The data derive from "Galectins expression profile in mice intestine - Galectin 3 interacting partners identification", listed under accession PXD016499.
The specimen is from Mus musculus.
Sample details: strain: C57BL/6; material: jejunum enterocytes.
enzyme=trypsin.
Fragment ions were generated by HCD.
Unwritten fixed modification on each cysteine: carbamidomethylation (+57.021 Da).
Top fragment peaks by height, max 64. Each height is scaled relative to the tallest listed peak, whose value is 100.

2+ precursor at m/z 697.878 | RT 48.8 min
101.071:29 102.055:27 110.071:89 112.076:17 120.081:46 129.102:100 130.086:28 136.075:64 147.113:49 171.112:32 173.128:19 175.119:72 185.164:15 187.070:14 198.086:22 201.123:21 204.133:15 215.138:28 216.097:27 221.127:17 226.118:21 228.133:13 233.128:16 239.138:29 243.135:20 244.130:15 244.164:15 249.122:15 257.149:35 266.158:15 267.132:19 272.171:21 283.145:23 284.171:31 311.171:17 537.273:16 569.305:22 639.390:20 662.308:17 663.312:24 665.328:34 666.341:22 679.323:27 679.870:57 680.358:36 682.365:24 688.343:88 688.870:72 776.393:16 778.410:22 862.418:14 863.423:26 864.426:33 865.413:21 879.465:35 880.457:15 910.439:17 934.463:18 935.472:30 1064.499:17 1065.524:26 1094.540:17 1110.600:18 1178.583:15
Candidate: unassigned